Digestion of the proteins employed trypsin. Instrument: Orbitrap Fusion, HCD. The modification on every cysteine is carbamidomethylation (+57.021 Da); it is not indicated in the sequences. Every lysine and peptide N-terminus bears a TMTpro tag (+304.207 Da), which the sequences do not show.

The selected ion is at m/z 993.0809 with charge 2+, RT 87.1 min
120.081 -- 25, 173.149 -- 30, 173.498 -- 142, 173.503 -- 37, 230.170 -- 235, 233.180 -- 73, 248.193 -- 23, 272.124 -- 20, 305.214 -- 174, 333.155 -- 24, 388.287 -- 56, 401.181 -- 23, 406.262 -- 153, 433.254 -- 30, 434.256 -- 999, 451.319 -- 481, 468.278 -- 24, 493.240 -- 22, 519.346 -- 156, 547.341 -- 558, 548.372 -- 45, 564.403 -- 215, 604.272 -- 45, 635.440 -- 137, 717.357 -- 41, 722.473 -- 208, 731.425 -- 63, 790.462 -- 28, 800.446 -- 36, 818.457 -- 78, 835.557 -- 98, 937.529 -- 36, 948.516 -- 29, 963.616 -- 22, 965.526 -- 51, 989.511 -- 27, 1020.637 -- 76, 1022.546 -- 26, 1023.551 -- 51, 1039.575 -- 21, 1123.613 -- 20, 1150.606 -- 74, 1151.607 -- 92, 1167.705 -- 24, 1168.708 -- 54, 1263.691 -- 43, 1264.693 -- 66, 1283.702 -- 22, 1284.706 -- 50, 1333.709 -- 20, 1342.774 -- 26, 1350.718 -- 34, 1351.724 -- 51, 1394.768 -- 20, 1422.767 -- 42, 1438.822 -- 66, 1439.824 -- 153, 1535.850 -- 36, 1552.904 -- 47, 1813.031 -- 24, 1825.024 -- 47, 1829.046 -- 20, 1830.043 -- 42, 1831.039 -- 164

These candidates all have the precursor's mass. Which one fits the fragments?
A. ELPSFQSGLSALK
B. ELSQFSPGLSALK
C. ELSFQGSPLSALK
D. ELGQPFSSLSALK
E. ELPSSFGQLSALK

E
The counts of b and y ions that match are 12 for A, 11 for B, 11 for C, 11 for D and 18 for E.

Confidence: very strong, 99%
Matched peaks: 120.081 imm. F; 272.124 int. PSS; 305.214 intact tag; 333.155 int. FGQ; 406.262 a1; 434.256 b1; 451.319 y1; 519.346 a2; 547.341 b2; 564.403 y2; 604.272 int. PSSFGQ; 635.440 y3; 722.473 y4; 731.425 b4; 790.462 a5; 800.446 b5-H2O; 818.457 b5; 835.557 y5; 937.529 a6; 963.616 y6; 965.526 b6; 1020.637 y7; 1022.546 b7; 1150.606 b8; 1151.607 b8 M+1; 1167.705 y8; 1263.691 b9; 1264.693 b9 M+1; 1350.718 b10; 1351.724 b10 M+1; 1438.822 y11